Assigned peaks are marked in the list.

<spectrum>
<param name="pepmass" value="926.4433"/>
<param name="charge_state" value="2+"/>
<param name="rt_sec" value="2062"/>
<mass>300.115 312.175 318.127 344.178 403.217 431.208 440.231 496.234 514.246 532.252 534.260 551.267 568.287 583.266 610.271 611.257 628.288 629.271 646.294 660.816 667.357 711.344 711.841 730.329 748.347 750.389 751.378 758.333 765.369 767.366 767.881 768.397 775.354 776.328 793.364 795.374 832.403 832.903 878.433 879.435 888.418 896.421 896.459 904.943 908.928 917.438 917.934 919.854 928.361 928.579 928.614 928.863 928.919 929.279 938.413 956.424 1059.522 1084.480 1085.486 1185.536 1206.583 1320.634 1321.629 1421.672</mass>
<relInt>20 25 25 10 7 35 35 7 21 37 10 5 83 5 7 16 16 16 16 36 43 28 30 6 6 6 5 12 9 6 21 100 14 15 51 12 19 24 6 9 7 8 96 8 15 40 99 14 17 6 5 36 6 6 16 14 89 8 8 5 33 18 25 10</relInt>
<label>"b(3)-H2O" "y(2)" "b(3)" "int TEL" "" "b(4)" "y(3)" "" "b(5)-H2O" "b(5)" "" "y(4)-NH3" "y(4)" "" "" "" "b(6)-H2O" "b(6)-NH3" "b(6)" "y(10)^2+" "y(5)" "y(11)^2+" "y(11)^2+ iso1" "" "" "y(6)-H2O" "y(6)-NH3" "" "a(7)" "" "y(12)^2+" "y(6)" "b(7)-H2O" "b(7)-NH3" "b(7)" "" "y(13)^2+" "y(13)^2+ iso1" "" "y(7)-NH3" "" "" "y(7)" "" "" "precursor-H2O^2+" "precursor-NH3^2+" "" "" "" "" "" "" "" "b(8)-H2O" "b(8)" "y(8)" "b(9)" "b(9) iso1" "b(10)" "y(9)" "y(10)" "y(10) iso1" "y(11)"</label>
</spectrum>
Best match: STELTNFYQTVQQHR
ID confidence: 0.99
Modified residues: none
Molecular formula: C80H122N24O27
Error: -10.3 ppm
Share of listed intensity explained: 84%
Backbone bonds with an ion: 12 of 14
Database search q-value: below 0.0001
Precursor neutral mass: 1850.872 Da

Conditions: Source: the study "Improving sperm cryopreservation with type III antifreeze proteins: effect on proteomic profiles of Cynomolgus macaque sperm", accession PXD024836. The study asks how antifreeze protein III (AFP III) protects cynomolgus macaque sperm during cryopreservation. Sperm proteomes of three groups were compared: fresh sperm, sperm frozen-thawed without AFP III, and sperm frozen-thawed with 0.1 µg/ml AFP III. Conditions of this sample: organism: Macaca fascicularis; material: sperm. Proteins were cut into peptides with trypsin. MS used: timsTOF Pro.